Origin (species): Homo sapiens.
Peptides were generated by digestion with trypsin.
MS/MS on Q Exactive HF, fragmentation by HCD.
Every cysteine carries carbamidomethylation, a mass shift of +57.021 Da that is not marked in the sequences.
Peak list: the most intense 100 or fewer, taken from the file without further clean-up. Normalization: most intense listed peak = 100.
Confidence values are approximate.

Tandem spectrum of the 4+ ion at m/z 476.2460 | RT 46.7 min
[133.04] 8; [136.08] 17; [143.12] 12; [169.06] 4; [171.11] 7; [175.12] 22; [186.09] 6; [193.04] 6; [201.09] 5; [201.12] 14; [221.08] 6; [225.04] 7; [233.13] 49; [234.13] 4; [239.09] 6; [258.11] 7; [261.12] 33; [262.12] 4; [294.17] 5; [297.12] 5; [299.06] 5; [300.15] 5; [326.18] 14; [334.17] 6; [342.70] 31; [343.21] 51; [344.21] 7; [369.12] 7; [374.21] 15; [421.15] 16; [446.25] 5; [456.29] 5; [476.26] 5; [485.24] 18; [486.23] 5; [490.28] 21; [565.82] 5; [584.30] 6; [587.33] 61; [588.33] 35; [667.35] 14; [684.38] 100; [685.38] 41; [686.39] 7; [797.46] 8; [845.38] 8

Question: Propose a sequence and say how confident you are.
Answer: VAEGQVTCPYLPPFPAR - 0.99

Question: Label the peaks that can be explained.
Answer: 133.04: immonium C(cam); 136.08: immonium Y; 143.12: a2; 171.11: b2; 175.12: y1; 186.09: internal-GQ; 201.09: internal-AE; 201.12: internal-VT; 233.13: internal-PY-CO; 234.13: internal-PY-CO isotope; 258.11: internal-AEG; 261.12: internal-PY; 262.12: internal-PY isotope; 294.17: y5++; 300.15: b3; 326.18: y3-NH3; 342.70: y6++; 343.21: y3; 344.21: y3 isotope; 374.21: internal-PYL; 421.15: internal-CPY; 485.24: b5; 490.28: y4; 584.30: b6; 587.33: y5; 588.33: y5 isotope; 684.38: y6; 685.38: y6 isotope; 686.39: y6 2nd isotope; 797.46: y7; 845.38: b8

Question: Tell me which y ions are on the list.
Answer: y1, y3, y4, y5, y6 and y7.